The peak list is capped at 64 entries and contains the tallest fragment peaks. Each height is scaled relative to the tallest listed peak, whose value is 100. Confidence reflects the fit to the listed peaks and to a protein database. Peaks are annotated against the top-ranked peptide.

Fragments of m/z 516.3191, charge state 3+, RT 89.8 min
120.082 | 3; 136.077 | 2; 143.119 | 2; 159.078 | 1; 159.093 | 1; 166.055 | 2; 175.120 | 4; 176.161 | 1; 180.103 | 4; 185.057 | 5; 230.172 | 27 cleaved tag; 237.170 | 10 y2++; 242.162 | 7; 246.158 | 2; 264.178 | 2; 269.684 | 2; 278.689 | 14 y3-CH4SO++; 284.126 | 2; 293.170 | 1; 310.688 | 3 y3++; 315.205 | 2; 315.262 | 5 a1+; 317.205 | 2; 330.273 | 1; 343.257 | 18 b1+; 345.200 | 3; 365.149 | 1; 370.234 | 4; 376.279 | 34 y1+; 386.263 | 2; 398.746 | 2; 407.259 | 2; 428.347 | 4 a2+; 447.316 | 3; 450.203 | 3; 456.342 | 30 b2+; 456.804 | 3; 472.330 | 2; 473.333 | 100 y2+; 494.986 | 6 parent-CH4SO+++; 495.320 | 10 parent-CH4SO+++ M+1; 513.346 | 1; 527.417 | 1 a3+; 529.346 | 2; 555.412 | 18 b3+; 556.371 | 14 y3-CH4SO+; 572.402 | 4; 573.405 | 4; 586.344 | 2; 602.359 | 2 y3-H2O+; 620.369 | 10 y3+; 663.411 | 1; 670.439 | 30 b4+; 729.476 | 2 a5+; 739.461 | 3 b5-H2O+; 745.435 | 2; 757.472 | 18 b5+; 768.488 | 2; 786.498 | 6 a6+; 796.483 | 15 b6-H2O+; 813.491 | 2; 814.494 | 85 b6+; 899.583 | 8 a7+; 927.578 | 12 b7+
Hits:
- (+229.16)-LIVDSGIM(+15.99)PK(+229.16) (prob. 0.99)
PTMs: a TMT 6/10/11-plex tag on the N-terminus, oxidation on M8 and a TMT 6/10/11-plex tag on K10 | Chemical formula: C64[13C]8H125N13[15N]2O19S | Calculated mass: 1545.9206 Da | Explained intensity: 84% | Backbone bonds with an ion: 9 of 9 | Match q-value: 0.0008 | Protein match: phospholipase D (Dhaf_2987, B8FYT7) | Protein positions: 249-258 | Species: Desulfitobacterium hafniense | Neutral mass: 1545.935 Da

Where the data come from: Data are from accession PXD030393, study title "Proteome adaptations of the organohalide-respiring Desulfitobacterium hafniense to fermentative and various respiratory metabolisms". Sample from Desulfitobacterium hafniense DCB-2. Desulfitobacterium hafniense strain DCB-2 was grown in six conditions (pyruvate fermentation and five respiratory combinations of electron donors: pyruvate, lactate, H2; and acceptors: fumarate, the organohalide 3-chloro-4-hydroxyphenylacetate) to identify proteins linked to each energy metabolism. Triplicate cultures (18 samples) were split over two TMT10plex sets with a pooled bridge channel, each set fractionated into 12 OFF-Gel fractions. The sample: strain: DCB-2; material: cells; extract: OFF-Gel peptide fraction; fraction: 06. Digestion was done with trypsin. Acquisition: HCD on Orbitrap Fusion Lumos.